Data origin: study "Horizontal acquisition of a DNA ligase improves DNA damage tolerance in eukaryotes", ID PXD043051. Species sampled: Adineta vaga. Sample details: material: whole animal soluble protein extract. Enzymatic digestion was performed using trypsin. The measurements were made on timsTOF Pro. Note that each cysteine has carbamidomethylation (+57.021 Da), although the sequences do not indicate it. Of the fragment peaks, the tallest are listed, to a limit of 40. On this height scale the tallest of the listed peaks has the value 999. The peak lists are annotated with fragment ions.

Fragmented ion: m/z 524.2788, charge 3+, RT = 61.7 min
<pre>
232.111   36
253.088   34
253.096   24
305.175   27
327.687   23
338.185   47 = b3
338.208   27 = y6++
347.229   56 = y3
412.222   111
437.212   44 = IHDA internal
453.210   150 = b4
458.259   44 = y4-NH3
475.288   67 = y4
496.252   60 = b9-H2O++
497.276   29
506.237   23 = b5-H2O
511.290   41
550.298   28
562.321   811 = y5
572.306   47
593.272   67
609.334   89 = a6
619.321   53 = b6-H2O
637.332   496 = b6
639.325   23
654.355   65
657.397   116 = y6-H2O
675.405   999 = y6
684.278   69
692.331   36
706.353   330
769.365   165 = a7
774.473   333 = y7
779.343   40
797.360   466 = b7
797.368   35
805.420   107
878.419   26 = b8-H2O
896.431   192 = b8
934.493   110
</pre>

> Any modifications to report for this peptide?
The answer is no.

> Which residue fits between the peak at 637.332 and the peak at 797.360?
Gap of 160.028 observed, consistent with residue mass 160.031 for cysteine (C) with carbamidomethylation.

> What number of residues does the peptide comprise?
14 residues in total.

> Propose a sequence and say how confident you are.
SIHDALCVLSQTVK
Match probability: 99%
Other possibilities: n/a

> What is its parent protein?
T-complex protein 1 subunit beta (EDS130_LOCUS4238, A0A814DIE8, Adineta ricciae), residues 396 to 409.

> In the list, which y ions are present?
y3, y4, y5, y6 and y7.

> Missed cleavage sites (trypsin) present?
There are none.